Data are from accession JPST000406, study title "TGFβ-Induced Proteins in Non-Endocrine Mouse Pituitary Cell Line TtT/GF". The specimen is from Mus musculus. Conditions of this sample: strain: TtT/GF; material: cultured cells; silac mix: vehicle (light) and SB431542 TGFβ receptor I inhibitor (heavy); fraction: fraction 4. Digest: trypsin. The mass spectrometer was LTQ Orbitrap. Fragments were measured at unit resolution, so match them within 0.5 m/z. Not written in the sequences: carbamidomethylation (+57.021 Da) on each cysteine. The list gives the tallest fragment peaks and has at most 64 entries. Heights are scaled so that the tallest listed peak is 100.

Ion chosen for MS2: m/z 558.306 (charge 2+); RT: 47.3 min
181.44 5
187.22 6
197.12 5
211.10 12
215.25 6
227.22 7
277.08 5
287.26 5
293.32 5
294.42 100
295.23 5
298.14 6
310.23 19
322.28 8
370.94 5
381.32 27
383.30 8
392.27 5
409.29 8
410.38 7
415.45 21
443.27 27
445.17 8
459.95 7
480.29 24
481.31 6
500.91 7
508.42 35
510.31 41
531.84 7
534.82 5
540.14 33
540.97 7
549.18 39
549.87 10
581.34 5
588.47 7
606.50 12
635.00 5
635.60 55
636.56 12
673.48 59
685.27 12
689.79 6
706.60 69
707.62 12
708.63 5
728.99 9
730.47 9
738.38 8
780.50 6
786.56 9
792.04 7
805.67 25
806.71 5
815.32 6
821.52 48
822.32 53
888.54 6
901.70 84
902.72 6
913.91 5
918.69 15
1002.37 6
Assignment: ITDLYTDLR(+6)
Confidence: confident
Alternative assignments: -
PTMs: a heavy SILAC label on R9
Formula: C43[13C]6H80N12O17
Calculated monoisotopic mass: 1114.5966 Da
Explained intensity: 45%
Protein match: Spectrin beta chain, non-erythrocytic 1 (Sptbn1, Q62261)
Position in protein: 75-83
Species: Mus musculus
Measured neutral mass: 1114.597 Da
Annotated peaks: 181.44: y1 | 187.22: a2 | 197.12: b2-H2O | 215.25: b2 | 294.42: y2 | 392.27: y3-NH3 | 409.29: y3 | 415.45: a4 | 443.27: b4 | 510.31: y4 | 549.18: parent-H2O^2 | 588.47: b5-H2O | 606.50: b5 | 673.48: y5 | 786.56: y6 | 822.32: b7 | 901.70: y7 | 902.72: y7+i